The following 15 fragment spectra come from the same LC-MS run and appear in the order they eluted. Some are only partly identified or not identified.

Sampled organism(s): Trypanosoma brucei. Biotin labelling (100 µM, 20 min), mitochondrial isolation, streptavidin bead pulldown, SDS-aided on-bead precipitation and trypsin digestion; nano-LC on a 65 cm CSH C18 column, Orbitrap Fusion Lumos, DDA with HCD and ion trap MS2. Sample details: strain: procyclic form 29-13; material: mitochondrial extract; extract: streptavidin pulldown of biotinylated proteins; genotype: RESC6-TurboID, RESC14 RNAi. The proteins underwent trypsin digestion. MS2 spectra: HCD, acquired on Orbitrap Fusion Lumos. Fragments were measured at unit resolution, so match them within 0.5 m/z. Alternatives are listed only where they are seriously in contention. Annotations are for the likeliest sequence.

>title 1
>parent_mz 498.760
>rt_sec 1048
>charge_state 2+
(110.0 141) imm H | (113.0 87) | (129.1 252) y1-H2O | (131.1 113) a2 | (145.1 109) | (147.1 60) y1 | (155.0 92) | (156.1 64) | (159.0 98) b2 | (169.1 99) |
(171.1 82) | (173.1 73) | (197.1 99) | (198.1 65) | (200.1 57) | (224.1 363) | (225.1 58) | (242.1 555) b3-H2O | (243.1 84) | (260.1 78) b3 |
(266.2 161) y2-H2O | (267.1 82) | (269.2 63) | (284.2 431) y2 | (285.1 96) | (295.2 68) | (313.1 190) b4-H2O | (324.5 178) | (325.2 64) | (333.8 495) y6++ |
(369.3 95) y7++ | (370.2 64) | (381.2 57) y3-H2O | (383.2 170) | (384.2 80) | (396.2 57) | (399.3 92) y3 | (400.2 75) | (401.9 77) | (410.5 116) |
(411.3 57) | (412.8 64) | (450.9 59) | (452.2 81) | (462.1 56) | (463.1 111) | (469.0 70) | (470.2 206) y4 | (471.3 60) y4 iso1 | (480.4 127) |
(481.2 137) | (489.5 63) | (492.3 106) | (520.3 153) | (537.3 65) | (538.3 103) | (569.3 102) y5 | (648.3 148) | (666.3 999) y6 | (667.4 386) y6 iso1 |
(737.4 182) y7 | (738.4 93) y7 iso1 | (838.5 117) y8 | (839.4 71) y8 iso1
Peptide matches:
1. ASTAPVADHK (firm, 99%)
Termini: one end was not made by the enzyme

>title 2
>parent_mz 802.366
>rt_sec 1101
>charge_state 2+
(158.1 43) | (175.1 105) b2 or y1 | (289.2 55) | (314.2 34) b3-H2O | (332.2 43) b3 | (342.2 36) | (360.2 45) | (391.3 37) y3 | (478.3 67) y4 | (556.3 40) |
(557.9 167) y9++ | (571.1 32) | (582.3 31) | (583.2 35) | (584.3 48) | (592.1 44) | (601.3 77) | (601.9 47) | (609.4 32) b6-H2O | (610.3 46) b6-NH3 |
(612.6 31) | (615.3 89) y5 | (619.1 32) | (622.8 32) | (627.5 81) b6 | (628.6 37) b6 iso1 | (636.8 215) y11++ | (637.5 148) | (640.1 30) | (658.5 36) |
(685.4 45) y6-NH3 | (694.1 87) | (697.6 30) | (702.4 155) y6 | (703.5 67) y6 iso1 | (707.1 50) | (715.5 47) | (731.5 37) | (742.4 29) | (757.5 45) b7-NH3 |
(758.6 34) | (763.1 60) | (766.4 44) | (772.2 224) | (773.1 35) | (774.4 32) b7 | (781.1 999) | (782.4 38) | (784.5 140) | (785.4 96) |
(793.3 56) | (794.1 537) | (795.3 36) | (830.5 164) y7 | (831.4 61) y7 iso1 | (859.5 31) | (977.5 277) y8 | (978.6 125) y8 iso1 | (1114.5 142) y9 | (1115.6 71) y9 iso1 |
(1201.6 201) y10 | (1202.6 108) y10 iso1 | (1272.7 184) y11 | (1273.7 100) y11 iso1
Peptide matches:
1. SSR[Deamidated]ASHFQSHSSER (good, 90%)

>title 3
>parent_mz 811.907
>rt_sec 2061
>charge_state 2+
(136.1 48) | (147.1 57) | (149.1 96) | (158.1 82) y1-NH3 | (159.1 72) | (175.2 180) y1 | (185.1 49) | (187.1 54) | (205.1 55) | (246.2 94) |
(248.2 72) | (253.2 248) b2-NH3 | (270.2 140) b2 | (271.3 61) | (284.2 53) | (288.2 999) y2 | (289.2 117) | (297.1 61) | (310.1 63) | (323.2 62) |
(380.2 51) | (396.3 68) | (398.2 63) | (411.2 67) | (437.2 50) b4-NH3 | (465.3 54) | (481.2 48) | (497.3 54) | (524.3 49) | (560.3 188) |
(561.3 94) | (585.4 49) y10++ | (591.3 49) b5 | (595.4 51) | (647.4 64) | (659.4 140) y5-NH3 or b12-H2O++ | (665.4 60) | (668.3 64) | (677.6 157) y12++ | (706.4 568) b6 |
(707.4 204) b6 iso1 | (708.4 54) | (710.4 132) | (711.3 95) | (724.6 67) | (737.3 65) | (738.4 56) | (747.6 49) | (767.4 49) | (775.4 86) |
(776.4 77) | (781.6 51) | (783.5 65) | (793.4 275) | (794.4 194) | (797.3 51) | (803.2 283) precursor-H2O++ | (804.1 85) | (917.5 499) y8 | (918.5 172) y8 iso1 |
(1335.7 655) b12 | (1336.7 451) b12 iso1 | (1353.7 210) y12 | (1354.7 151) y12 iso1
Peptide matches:
1. LRPSHDGPSWSDLR (good, 90%)
Termini: one end was not made by the enzyme

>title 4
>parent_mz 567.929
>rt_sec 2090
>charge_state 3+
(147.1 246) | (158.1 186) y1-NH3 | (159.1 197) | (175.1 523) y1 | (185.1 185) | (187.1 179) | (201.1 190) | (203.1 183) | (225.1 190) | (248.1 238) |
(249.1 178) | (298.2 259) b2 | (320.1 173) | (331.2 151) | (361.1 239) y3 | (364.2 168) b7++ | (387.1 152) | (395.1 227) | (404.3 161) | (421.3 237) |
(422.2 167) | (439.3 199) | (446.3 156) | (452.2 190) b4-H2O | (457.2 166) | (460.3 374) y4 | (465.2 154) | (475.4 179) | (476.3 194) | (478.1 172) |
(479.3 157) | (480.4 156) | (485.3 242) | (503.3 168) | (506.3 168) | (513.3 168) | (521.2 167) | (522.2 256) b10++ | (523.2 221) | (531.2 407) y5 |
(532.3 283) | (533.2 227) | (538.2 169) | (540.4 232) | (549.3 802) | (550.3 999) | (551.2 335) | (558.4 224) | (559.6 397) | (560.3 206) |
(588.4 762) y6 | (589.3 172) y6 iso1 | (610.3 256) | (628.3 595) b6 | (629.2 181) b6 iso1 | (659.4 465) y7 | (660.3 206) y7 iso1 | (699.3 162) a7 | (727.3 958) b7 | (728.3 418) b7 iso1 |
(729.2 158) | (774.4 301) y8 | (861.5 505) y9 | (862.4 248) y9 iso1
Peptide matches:
1. HC[Carbamidomethyl]GDSAVLSDAGAVADR as its M+1 isotope (firm, 99%)

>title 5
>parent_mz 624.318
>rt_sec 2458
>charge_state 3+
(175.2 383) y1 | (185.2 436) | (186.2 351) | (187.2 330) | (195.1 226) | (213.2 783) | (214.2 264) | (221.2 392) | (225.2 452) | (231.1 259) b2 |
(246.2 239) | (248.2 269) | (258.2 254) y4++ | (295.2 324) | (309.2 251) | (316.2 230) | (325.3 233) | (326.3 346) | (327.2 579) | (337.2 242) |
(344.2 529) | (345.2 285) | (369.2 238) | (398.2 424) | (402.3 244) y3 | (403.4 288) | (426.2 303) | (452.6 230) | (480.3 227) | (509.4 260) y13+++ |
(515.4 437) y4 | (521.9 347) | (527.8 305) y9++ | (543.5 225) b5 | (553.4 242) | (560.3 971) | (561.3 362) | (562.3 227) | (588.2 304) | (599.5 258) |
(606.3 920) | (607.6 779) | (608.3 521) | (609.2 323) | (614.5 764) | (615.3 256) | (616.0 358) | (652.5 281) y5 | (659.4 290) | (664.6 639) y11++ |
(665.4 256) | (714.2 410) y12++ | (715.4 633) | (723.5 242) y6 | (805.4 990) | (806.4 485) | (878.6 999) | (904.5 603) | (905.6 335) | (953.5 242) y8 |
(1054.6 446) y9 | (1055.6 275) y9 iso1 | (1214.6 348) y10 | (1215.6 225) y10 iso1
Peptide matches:
1. ETNVVLC[Carbamidomethyl]TDDAHLVQR as its M+1 isotope (good, 90%)

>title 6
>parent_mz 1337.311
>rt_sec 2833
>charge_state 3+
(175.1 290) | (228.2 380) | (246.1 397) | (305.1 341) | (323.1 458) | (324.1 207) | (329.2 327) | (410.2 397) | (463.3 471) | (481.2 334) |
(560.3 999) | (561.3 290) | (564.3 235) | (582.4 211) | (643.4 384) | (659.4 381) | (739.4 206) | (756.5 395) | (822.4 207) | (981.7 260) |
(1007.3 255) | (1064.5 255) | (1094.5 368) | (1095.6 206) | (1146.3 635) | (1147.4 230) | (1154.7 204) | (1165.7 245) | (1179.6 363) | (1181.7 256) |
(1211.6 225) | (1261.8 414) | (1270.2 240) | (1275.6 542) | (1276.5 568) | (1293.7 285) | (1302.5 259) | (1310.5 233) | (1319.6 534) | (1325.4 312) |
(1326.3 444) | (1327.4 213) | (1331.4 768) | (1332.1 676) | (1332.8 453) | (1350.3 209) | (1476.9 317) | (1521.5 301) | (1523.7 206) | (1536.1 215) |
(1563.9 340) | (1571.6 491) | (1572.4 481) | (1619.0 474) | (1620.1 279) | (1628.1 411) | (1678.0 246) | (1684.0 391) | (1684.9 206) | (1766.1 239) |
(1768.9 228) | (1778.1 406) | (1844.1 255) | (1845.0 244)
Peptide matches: unassigned

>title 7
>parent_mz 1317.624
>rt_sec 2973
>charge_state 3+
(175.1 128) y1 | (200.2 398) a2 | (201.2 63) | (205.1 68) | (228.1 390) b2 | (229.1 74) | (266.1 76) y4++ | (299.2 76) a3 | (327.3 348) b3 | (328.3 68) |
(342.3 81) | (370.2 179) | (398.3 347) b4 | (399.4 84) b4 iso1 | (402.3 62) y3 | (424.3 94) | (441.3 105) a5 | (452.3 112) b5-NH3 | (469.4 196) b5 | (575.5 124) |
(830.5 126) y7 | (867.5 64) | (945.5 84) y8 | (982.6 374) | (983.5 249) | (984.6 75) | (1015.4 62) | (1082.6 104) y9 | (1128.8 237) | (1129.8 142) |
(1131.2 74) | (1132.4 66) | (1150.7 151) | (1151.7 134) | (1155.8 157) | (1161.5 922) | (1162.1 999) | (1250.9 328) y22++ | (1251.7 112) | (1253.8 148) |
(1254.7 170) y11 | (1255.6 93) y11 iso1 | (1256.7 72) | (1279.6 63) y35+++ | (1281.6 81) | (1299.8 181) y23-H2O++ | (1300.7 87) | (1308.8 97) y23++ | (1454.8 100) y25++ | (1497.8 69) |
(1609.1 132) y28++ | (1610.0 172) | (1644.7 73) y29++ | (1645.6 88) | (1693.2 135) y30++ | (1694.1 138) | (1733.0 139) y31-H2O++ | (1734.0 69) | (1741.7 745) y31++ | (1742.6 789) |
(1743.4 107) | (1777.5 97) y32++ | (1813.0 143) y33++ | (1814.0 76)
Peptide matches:
1. NIVAAPPAPLVYEDPAEC[Carbamidomethyl]DDSEVQ[Deamidated]DTAHDEAVEVKR (tentative, 50%)
2. NIVAAPPAPLVYEDPAEC[Carbamidomethyl]DDSEVQDTAHDEAVEVKR as its M+1 isotope (speculative, 20%)

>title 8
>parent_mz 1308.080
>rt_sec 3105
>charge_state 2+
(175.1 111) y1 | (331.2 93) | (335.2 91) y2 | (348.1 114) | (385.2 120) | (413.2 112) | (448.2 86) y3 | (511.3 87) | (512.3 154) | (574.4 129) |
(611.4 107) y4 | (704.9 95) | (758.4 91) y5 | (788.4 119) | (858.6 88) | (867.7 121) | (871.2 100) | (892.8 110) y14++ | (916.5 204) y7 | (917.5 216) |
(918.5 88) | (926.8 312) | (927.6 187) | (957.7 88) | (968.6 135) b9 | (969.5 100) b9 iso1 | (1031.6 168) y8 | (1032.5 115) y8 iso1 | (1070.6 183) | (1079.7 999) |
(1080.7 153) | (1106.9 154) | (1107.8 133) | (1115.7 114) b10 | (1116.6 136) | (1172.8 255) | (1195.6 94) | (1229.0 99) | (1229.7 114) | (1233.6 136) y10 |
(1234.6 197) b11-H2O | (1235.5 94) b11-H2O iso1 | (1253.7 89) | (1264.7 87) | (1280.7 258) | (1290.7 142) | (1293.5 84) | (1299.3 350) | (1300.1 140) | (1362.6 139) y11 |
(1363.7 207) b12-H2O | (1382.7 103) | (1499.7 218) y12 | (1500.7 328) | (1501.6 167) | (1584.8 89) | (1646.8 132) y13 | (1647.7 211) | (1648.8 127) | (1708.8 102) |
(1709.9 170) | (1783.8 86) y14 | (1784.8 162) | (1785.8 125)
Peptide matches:
1. SALGEPFEHFHESDDSAFYIC[Carbamidomethyl]R as its M+1 isotope (firm, 99%)

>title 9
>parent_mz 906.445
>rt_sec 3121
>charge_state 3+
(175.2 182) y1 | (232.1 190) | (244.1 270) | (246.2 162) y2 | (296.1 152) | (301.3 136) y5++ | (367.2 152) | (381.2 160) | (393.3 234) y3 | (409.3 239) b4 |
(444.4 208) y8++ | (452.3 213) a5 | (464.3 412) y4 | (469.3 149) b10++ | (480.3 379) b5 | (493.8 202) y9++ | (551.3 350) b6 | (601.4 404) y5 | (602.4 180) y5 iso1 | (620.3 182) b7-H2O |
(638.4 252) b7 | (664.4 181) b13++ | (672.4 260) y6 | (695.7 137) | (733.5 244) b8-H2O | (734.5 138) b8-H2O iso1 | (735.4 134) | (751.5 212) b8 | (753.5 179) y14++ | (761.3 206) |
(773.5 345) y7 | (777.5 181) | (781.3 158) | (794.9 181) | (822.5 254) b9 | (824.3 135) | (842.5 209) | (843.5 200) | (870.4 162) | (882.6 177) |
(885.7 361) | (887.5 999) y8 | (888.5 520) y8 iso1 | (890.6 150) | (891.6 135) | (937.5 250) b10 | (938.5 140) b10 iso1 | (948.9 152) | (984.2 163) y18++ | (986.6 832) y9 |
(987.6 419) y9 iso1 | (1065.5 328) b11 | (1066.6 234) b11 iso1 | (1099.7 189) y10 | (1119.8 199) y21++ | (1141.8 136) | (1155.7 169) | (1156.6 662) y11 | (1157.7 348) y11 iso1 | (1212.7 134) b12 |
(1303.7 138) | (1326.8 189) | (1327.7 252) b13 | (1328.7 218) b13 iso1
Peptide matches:
1. LASHAASIADQFDAM[Dioxidation]GLVNTAHAFAR (good, 90%)

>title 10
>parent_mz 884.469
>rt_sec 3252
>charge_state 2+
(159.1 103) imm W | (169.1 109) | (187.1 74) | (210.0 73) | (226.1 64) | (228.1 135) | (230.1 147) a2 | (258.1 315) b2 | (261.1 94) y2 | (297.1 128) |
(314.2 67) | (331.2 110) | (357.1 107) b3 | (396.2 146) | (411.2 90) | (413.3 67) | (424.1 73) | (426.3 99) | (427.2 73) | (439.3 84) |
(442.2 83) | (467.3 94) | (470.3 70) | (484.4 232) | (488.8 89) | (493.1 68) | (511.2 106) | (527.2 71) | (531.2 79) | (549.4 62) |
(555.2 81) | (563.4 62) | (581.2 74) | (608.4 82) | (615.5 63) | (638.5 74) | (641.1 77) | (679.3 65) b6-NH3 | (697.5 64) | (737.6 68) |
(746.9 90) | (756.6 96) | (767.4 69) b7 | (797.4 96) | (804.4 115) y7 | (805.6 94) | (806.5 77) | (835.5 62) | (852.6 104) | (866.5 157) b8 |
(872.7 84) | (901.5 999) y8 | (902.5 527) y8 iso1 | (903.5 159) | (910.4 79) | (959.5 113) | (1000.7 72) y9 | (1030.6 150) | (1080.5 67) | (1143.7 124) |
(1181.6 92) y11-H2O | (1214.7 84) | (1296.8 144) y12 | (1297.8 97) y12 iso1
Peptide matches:
1. AWVNPQAVPPGEFLNK as its M+1 isotope (good, 90%)

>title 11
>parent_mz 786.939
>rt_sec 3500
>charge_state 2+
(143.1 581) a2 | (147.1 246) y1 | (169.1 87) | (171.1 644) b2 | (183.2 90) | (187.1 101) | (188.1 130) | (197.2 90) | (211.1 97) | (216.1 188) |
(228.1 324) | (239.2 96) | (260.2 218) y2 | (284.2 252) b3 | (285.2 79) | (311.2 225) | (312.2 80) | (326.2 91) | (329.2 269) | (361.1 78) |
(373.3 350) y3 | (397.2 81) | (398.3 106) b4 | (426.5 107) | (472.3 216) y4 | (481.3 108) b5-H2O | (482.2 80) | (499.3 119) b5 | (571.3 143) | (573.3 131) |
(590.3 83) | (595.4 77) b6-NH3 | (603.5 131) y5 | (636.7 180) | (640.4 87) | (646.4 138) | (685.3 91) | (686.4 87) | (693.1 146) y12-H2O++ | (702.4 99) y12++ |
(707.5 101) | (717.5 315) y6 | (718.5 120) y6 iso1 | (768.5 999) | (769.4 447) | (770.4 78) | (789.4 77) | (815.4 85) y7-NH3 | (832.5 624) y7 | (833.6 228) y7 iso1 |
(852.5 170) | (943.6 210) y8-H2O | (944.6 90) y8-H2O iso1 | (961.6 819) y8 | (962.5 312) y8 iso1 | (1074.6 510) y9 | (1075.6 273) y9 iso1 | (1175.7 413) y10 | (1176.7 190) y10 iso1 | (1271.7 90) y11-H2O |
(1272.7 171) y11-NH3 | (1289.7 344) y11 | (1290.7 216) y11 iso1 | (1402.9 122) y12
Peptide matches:
1. AVLNTLEN[Deamidated]NMVLLK (tentative, 50%)
2. AVLNTLENN[Deamidated]MVLLK (tentative, 50%)

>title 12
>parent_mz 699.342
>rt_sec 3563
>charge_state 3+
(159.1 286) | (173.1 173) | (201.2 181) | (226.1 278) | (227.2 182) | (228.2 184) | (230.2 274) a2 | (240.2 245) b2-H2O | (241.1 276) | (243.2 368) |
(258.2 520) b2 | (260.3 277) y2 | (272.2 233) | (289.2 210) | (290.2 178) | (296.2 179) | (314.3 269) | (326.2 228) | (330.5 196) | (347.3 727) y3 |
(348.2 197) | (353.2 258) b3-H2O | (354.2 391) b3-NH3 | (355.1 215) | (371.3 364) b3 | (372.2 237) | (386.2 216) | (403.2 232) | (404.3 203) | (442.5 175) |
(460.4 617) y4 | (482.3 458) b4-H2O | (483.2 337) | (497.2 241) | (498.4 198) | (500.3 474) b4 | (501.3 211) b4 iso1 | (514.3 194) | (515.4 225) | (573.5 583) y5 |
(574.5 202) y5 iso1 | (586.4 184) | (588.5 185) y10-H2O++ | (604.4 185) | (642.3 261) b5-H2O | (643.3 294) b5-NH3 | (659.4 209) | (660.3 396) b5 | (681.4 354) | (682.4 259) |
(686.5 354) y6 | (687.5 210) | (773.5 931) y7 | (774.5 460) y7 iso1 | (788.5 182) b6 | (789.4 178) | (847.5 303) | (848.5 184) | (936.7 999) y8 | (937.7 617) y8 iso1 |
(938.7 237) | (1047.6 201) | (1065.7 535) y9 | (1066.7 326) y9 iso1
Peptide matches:
1. QEIEC[Carbamidomethyl]QN[Deamidated]QEYSLLLSIK (speculative, 30%)
2. QEIEC[Carbamidomethyl]Q[Deamidated]NQEYSLLLSIK (speculative, 25%)
3. QEIEC[Carbamidomethyl]QNQ[Deamidated]EYSLLLSIK (speculative, 15%)
4. QEIEC[Carbamidomethyl]QNQEYSLLLSIK as its M+1 isotope (speculative, 15%)

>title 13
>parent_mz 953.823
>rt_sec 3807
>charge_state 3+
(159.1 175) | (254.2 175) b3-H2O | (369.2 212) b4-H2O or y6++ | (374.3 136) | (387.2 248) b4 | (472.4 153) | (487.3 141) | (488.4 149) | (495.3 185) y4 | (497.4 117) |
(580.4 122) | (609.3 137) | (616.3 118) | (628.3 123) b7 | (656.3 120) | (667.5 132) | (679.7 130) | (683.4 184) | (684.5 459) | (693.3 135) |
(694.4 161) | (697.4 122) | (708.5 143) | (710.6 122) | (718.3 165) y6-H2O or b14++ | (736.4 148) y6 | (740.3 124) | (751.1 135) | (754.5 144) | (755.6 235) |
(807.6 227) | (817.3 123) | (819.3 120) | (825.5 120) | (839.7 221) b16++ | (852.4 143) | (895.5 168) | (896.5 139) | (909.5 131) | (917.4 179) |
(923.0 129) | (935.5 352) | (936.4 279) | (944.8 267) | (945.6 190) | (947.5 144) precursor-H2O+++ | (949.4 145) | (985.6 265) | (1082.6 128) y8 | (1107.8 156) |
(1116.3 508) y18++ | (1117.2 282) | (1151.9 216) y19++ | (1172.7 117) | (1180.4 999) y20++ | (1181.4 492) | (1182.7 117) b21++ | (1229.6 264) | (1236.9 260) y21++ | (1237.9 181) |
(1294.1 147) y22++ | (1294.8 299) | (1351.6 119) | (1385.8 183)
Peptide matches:
1. GTLDLGAGVLRPHFNEVWC[Carbamidomethyl]QLNYAK as its M+1 isotope (firm, 98%)

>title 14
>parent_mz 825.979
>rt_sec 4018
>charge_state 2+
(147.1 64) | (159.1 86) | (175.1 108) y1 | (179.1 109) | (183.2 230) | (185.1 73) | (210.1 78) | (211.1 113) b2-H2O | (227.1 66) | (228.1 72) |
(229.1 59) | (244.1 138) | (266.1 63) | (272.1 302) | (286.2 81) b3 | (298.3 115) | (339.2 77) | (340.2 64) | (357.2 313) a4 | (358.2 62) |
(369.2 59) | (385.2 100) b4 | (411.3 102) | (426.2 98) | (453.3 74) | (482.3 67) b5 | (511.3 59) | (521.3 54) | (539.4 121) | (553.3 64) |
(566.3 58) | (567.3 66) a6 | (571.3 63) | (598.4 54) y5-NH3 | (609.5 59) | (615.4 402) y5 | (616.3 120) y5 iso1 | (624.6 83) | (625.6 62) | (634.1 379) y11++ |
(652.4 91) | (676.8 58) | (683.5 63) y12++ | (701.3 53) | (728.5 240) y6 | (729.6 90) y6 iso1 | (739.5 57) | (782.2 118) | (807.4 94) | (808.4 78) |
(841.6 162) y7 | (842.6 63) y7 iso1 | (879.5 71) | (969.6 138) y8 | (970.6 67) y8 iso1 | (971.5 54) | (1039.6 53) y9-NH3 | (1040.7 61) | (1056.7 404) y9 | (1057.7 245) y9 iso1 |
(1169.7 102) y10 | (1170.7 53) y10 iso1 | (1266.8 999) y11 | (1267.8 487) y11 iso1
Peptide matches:
1. IN[Deamidated]GVPISQILPETLR (good, 95%)

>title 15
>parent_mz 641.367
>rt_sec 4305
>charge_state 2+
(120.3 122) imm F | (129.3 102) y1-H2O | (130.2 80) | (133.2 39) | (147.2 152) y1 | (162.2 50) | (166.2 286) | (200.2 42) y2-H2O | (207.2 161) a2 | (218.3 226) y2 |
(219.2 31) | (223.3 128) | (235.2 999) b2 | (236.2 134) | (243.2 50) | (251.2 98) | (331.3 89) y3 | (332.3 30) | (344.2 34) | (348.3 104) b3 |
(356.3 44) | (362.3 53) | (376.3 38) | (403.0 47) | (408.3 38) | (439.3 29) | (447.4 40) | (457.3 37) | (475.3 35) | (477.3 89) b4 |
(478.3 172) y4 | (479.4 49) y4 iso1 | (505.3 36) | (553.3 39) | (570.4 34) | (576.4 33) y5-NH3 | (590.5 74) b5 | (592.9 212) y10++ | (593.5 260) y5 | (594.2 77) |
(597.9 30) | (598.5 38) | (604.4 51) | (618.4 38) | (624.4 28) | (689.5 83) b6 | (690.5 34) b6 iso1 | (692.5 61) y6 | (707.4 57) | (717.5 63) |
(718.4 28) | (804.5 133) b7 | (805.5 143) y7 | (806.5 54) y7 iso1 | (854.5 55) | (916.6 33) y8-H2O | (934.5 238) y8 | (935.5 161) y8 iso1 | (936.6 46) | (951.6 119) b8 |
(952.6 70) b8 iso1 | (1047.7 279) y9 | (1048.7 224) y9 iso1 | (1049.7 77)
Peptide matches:
1. PHIELVDFLAK (firm, 99%)
Termini: one end was not made by the enzyme